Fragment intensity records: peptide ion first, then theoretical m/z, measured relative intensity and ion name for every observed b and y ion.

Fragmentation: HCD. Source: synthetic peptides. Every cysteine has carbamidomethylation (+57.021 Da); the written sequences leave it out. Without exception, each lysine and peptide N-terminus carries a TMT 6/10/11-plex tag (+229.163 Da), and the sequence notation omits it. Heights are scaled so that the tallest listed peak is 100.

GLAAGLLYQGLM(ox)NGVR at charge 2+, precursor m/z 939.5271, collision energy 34
#1 m/z 471.3128 (100) = b3
#2 m/z 825.5396 (90) = b7
#3 m/z 400.2757 (85) = b2
#4 m/z 712.4555 (80) = b6
#5 m/z 331.2088 (68) = y3
#6 m/z 175.1190 (64) = y1
#7 m/z 542.3500 (61) = b4
#8 m/z 599.3714 (55) = b5
#9 m/z 988.6029 (49) = b8
#10 m/z 287.1917 (38) = b1
#11 m/z 1116.6615 (31) = b9
#12 m/z 445.2518 (19) = y4
#13 m/z 1286.7670 (18) = b11
#14 m/z 1173.6830 (17) = b10
#15 m/z 1053.5146 (16) = y9
#16 m/z 1336.7042 (16) = y12
#17 m/z 762.3927 (15) = y7
#18 m/z 890.4512 (15) = y8
#19 m/z 1166.5986 (13) = y10
#20 m/z 640.3450 (9) = y11++
#21 m/z 274.1874 (8) = y2
#22 m/z 796.4349 (8) = y15++

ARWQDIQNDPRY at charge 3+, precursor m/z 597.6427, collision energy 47
#1 m/z 435.2350 (100) = y3
#2 m/z 443.7403 (64) = b5++
#3 m/z 886.4733 (27) = b5
#4 m/z 643.3878 (13) = b3
#5 m/z 229.1579 (9) = b2++
#6 m/z 338.1823 (9) = y2
#7 m/z 301.2073 (8) = b1
#8 m/z 457.3084 (8) = b2
#9 m/z 564.3116 (8) = b7++
#10 m/z 500.2823 (6) = b6++
#11 m/z 771.4464 (6) = b4
#12 m/z 322.1975 (4) = b3++
#13 m/z 386.2268 (4) = b4++
#14 m/z 182.0812 (3) = y1
#15 m/z 678.8466 (2) = b9++

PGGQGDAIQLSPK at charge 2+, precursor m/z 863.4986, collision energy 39
#1 m/z 473.3285 (100) = y2
#2 m/z 741.3729 (55) = b6
#3 m/z 560.3605 (29) = y3
#4 m/z 812.4100 (29) = b7
#5 m/z 376.2757 (25) = y1
#6 m/z 1053.5526 (24) = b9
#7 m/z 925.4941 (22) = b8
#8 m/z 569.3245 (11) = b4
#9 m/z 441.2659 (10) = b3
#10 m/z 673.4446 (10) = y4
#11 m/z 1166.6367 (10) = b10
#12 m/z 384.2444 (9) = b2
#13 m/z 801.5032 (9) = y5
#14 m/z 1253.6687 (8) = b11
#15 m/z 985.6243 (7) = y7
#16 m/z 626.3459 (5) = b5
#17 m/z 914.5872 (3) = y6
#18 m/z 643.3693 (2) = y10++
#19 m/z 1157.6727 (2) = y9
#20 m/z 327.2230 (1) = b1

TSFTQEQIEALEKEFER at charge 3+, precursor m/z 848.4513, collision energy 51
#1 m/z 418.2499 (100) = b2
#2 m/z 565.3184 (73) = b3
#3 m/z 175.1190 (64) = y1
#4 m/z 331.2179 (53) = b1
#5 m/z 666.3660 (42) = b4
#6 m/z 794.4246 (26) = b5
#7 m/z 451.2299 (18) = y3
#8 m/z 923.4672 (16) = b6
#9 m/z 304.1616 (7) = y2
#10 m/z 1051.5258 (7) = b7
#11 m/z 580.2725 (6) = y4
#12 m/z 226.1186 (4) = y3++
#13 m/z 937.5305 (4) = y5
#14 m/z 1066.5730 (2) = y6
#15 m/z 1250.6942 (2) = y8
#16 m/z 1379.7368 (1) = y9

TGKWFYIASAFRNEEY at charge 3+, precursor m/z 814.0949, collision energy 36
#1 m/z 621.3578 (100) = b6++
#2 m/z 539.8261 (78) = b5++
#3 m/z 677.8998 (51) = b7++
#4 m/z 466.2919 (38) = b4++
#5 m/z 1086.4851 (36) = y9
#6 m/z 713.4184 (32) = b8++
#7 m/z 756.9344 (28) = b9++
#8 m/z 1015.4479 (21) = y8
#9 m/z 1199.5691 (19) = y10
#10 m/z 373.2523 (17) = b3++
#11 m/z 792.4529 (17) = b10++
#12 m/z 331.2179 (13) = b1
#13 m/z 1362.6324 (12) = y11
#14 m/z 182.0812 (10) = y1
#15 m/z 865.9872 (7) = b11++
#16 m/z 928.4159 (7) = y7
#17 m/z 1055.5334 (7) = y15++
#18 m/z 857.3788 (6) = y6
#19 m/z 745.4973 (5) = b3
#20 m/z 388.2393 (4) = b2
#21 m/z 710.3104 (4) = y5
#22 m/z 931.5765 (3) = b4
#23 m/z 1078.6450 (3) = b5
#24 m/z 1241.7083 (3) = b6
#25 m/z 1509.7009 (3) = y12
#26 m/z 1027.0227 (2) = y14++
#27 m/z 944.0377 (1) = b12++

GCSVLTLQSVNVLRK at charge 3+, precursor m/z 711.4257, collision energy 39
#1 m/z 633.3228 (100) = b4
#2 m/z 376.2757 (79) = y1
#3 m/z 746.4068 (71) = b5
#4 m/z 847.4545 (60) = b6
#5 m/z 534.2543 (54) = b3
#6 m/z 447.2223 (30) = b2
#7 m/z 287.1917 (28) = b1
#8 m/z 1044.6727 (28) = y7
#9 m/z 750.4772 (26) = y11++
#10 m/z 960.5386 (22) = b7
#11 m/z 643.4113 (21) = y9++
#12 m/z 693.9351 (20) = y10++
#13 m/z 1172.7313 (20) = y8
#14 m/z 1386.8630 (18) = y10
#15 m/z 586.8693 (15) = y8++
#16 m/z 858.5723 (15) = y5
#17 m/z 843.5274 (14) = y13++
#18 m/z 1285.8153 (11) = y9
#19 m/z 479.3240 (9) = y6++
#20 m/z 522.8400 (9) = y7++
#21 m/z 645.4609 (9) = y3
#22 m/z 800.0114 (9) = y12++
#23 m/z 1088.5972 (9) = b8
#24 m/z 1499.9470 (9) = y11
#25 m/z 879.0007 (8) = b14++
#26 m/z 923.5427 (8) = y14++
#27 m/z 429.7898 (7) = y5++
#28 m/z 532.3768 (7) = y2
#29 m/z 957.6407 (7) = y6
#30 m/z 372.7683 (6) = y4++
#31 m/z 323.2341 (5) = y3++
#32 m/z 744.5293 (5) = y4
#33 m/z 1175.6292 (4) = b9
#34 m/z 266.6920 (2) = y2++

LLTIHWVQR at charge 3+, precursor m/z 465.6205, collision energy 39
#1 m/z 588.3253 (100) = y4
#2 m/z 557.3860 (96) = b3
#3 m/z 402.2459 (49) = y3
#4 m/z 456.3383 (45) = b2
#5 m/z 670.4701 (34) = b4
#6 m/z 363.1957 (31) = y5++
#7 m/z 175.1190 (29) = y1
#8 m/z 343.2543 (28) = b1
#9 m/z 725.3842 (23) = y5
#10 m/z 303.1775 (13) = y2
#11 m/z 404.2681 (12) = b5++
#12 m/z 807.5290 (4) = b5
#13 m/z 497.3078 (3) = b6++
#14 m/z 838.4683 (2) = y6
#15 m/z 939.5159 (2) = y7
#16 m/z 546.8420 (1) = b7++

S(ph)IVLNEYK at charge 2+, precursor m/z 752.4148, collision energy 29
#1 m/z 782.4246 (100) = y4
#2 m/z 397.1686 (98) = b1
#3 m/z 539.3391 (95) = y2
#4 m/z 895.5087 (89) = y5
#5 m/z 376.2757 (83) = y1
#6 m/z 609.3210 (64) = b3
#7 m/z 994.5771 (64) = y6
#8 m/z 1107.6611 (50) = y7
#9 m/z 668.3817 (40) = y3
#10 m/z 722.4051 (39) = b4
#11 m/z 965.4906 (19) = b6
#12 m/z 836.4481 (18) = b5
#13 m/z 510.2526 (9) = b2
#14 m/z 1128.5540 (8) = b7

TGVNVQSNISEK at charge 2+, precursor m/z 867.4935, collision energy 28
#1 m/z 376.2757 (100) = y1
#2 m/z 592.3503 (96) = y3
#3 m/z 700.4191 (85) = b5
#4 m/z 906.5094 (81) = y6
#5 m/z 487.3078 (79) = b3
#6 m/z 1034.5680 (78) = y7
#7 m/z 828.4777 (64) = b6
#8 m/z 601.3507 (62) = b4
#9 m/z 1247.6793 (52) = y9
#10 m/z 331.2179 (45) = b1
#11 m/z 1142.6367 (39) = b9
#12 m/z 1029.5526 (36) = b8
#13 m/z 819.4774 (33) = y5
#14 m/z 505.3183 (32) = y2
#15 m/z 1358.7113 (29) = b11
#16 m/z 705.4344 (27) = y4
#17 m/z 1403.7692 (25) = y11
#18 m/z 388.2393 (24) = b2
#19 m/z 915.5097 (21) = b7
#20 m/z 1133.6364 (19) = y8
#21 m/z 1229.6687 (18) = b10

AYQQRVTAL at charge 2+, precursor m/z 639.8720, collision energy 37
#1 m/z 438.7481 (100) = b5++
#2 m/z 592.3292 (90) = b3
#3 m/z 301.2073 (69) = b1
#4 m/z 464.2707 (63) = b2
#5 m/z 538.8062 (46) = b7++
#6 m/z 574.3247 (44) = b8++
#7 m/z 978.5367 (43) = y8
#8 m/z 720.3878 (33) = b4
#9 m/z 203.1390 (26) = y2
#10 m/z 815.4734 (19) = y7
#11 m/z 488.2823 (15) = b6++
#12 m/z 132.1019 (14) = y1
#13 m/z 687.4148 (13) = y6
#14 m/z 559.3562 (12) = y5
#15 m/z 304.1867 (9) = y3
#16 m/z 1076.6050 (3) = b7
#17 m/z 403.2551 (2) = y4
#18 m/z 876.4889 (2) = b5

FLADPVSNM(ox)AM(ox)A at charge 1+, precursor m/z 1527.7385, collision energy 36
#1 m/z 676.3867 (100) = b4
#2 m/z 377.2386 (22) = b1
#3 m/z 490.3227 (20) = b2
#4 m/z 561.3598 (18) = b3
#5 m/z 872.5079 (10) = b6
#6 m/z 1073.5829 (8) = b8
#7 m/z 773.4395 (7) = b5
#8 m/z 959.5400 (5) = b7
#9 m/z 237.0903 (1) = y2

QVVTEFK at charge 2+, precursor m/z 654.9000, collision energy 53
#1 m/z 358.2288 (100) = b1
#2 m/z 457.2972 (27) = b2
#3 m/z 376.2757 (12) = y1
#4 m/z 556.3656 (9) = b3
#5 m/z 523.3442 (7) = y2
#6 m/z 652.3867 (2) = y3
#7 m/z 657.4133 (2) = b4
#8 m/z 753.4344 (2) = y4

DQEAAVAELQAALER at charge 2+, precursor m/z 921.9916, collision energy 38
#1 m/z 345.1971 (100) = b1
#2 m/z 175.1190 (90) = y1
#3 m/z 744.3726 (55) = b5
#4 m/z 602.2983 (52) = b3
#5 m/z 673.3354 (38) = b4
#6 m/z 843.4410 (37) = b6
#7 m/z 473.2557 (35) = b2
#8 m/z 1043.5206 (27) = b8
#9 m/z 800.4625 (25) = y7
#10 m/z 1000.5422 (23) = y9
#11 m/z 914.4781 (20) = b7
#12 m/z 1241.6848 (20) = y12
#13 m/z 1170.6477 (15) = y11
#14 m/z 1099.6106 (13) = y10
#15 m/z 559.3198 (12) = y5
#16 m/z 304.1616 (10) = y2
#17 m/z 417.2456 (10) = y3
#18 m/z 488.2827 (10) = y4
#19 m/z 1156.6047 (10) = b9
#20 m/z 929.5051 (8) = y8
#21 m/z 1370.7274 (8) = y13
#22 m/z 1498.7860 (8) = y14
#23 m/z 687.3784 (7) = y6
#24 m/z 1284.6633 (5) = b10
#25 m/z 1355.7004 (3) = b11
#26 m/z 1426.7375 (2) = b12

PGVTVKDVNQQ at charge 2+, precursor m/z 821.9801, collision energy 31
#1 m/z 578.3605 (100) = b7++
#2 m/z 748.9455 (72) = b10++
#3 m/z 684.9162 (41) = b9++
#4 m/z 483.3128 (23) = b3
#5 m/z 627.8947 (22) = b8++
#6 m/z 520.8470 (15) = b6++
#7 m/z 584.3605 (11) = b4
#8 m/z 1160.6472 (11) = y8
#9 m/z 384.2444 (10) = b2
#10 m/z 683.4290 (9) = b5
#11 m/z 960.5312 (9) = y6
#12 m/z 1059.5996 (5) = y7
#13 m/z 1155.7137 (5) = b7
#14 m/z 389.1779 (4) = y3
#15 m/z 275.1350 (3) = y2
#16 m/z 1316.7372 (3) = y10
#17 m/z 1368.8251 (3) = b9
#18 m/z 147.0764 (2) = y1
#19 m/z 488.2463 (2) = y4
#20 m/z 1254.7822 (2) = b8
#21 m/z 1259.7157 (2) = y9
#22 m/z 1040.6869 (1) = b6